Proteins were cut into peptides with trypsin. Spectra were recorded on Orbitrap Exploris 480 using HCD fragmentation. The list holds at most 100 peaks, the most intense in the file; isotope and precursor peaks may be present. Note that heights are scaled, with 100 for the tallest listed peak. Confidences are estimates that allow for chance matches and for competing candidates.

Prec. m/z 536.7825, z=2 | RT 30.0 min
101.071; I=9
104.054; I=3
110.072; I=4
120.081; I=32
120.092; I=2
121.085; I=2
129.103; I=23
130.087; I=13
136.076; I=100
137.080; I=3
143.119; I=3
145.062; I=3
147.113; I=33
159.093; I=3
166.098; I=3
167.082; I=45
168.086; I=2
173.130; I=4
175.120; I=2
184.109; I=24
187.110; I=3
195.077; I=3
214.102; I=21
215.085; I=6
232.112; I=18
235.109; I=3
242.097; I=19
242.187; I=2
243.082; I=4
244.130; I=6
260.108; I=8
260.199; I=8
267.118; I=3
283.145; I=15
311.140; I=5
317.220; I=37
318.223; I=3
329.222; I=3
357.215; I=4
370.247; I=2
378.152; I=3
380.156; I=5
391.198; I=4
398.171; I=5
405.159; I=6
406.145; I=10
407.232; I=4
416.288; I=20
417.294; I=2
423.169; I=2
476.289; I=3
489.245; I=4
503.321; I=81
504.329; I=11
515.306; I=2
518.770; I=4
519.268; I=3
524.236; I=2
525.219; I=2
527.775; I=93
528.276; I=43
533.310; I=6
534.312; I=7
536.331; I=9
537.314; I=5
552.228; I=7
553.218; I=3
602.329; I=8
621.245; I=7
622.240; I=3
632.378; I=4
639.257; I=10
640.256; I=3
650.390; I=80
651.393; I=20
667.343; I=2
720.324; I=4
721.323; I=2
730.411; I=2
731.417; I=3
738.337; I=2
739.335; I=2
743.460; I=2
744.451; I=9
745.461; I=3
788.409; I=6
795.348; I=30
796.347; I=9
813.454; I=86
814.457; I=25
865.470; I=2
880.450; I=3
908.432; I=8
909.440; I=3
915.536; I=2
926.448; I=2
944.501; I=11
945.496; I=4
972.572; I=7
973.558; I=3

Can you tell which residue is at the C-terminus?
Lysine [K].

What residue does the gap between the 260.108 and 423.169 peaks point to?
The interval measures 163.061 and matches tyrosine (Y), residue mass 163.063.

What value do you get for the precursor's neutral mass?
The neutral mass is 1071.550 Da, from (m/z − 1.00728) × 2.

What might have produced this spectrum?
QMYFSVGLK
ID confidence: very strong

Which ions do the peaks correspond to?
{"101.071": "a1", "104.054": "imm. M", "120.081": "imm. F", "121.085": "imm. F iso1", "129.103": "y1-H2O", "130.087": "y1-NH3", "136.076": "imm. Y", "137.080": "imm. Y iso1", "147.113": "y1", "187.110": "SV internal", "232.112": "a2", "235.109": "FS internal", "242.097": "b2-H2O", "242.187": "y2-H2O", "243.082": "b2-NH3", "244.130": "SVG internal", "260.108": "b2", "260.199": "y2", "283.145": "YF-CO internal", "311.140": "YF internal", "317.220": "y3", "318.223": "y3 iso1", "357.215": "SVGL internal", "391.198": "FSVG internal", "398.171": "YFS internal", "405.159": "b3-H2O", "406.145": "b3-NH3", "407.232": "y7^2", "416.288": "y4", "417.294": "y4 iso1", "423.169": "b3", "503.321": "y5", "504.329": "y5 iso1", "527.775": "prec-H2O^2", "528.276": "prec-H2O^2 iso1", "552.228": "b4-H2O", "553.218": "b4-NH3", "632.378": "y6-H2O", "639.257": "b5-H2O", "640.256": "b5-H2O iso1", "650.390": "y6", "651.393": "y6 iso1", "738.337": "b6-H2O", "795.348": "b7-H2O", "796.347": "b7-H2O iso1", "813.454": "y7", "814.457": "y7 iso1", "908.432": "b8-H2O", "909.440": "b8-H2O iso1", "926.448": "b8", "944.501": "y8", "945.496": "y8 iso1"}

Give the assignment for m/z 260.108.
The m/z 260.108 peak is b2, meaning the first 2 residues (QM), charge 1+.